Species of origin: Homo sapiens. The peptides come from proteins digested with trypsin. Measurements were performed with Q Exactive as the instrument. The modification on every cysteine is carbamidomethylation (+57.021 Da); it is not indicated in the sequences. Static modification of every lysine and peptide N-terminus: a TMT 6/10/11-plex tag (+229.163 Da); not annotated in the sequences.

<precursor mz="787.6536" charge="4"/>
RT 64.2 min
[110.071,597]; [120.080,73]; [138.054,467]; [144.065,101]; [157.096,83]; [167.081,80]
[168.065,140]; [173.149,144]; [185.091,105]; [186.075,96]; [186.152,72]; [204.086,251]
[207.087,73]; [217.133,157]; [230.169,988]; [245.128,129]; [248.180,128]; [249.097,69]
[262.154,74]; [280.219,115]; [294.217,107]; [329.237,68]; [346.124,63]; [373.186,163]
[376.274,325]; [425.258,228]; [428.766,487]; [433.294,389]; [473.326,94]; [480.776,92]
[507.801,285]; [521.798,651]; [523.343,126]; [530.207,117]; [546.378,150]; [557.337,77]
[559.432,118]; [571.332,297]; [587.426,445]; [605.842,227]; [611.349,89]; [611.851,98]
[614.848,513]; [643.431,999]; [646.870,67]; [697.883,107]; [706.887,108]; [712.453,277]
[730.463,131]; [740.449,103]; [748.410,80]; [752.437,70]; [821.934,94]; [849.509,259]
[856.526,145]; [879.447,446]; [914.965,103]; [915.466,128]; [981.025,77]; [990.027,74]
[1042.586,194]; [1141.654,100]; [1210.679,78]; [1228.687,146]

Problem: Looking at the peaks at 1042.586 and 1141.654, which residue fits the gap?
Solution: Between the peaks lies a gap of 99.068, matching valine (V), for which the residue mass is 99.068.

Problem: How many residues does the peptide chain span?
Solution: It has 23 residues.

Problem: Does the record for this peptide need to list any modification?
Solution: Yes. Present: phosphorylation on S19.

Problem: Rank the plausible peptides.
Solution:
#1 KPGDGEVSPSTEDAPFQHS[Phospho]PLGK, 99%

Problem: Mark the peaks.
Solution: H immonium = 110.071; F immonium = 120.080; int. SP-CO = 157.096; int. SP-H2O = 167.081; int. SP = 185.091; int. PF-CO = 217.133; intact tag = 230.169; int. PF = 245.128; b1^2+ = 294.217; int. TED = 346.124; int. PFQ = 373.186; y1 = 376.274; y6-H3PO4^2+ = 425.258; b4^2+ = 428.766; y2 = 433.294; b6^2+ = 521.798; int. PSTED = 530.207; y3 = 546.378; a1 = 559.432; b7^2+ = 571.332; b1 = 587.426; b8-H2O^2+ = 605.842; y9-H3PO4^2+ = 611.349; y9-H3PO4^2+ isotope = 611.851; b8^2+ = 614.848; y4 = 643.431; y10-H3PO4^2+ = 646.870; b10-H2O^2+ = 697.883; b10^2+ = 706.887; y5-H3PO4 = 712.453; b11-H2O^2+ = 748.410; b12^2+ = 821.934; y6-H3PO4 = 849.509; b4 = 856.526; b13^2+ = 879.447; b14^2+ = 914.965; b14^2+ isotope = 915.466; b6 = 1042.586; b7 = 1141.654; b8-H2O = 1210.679; b8 = 1228.687

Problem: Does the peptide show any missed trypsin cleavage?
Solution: None present.

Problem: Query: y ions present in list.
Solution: y1, y2, y3 and y4.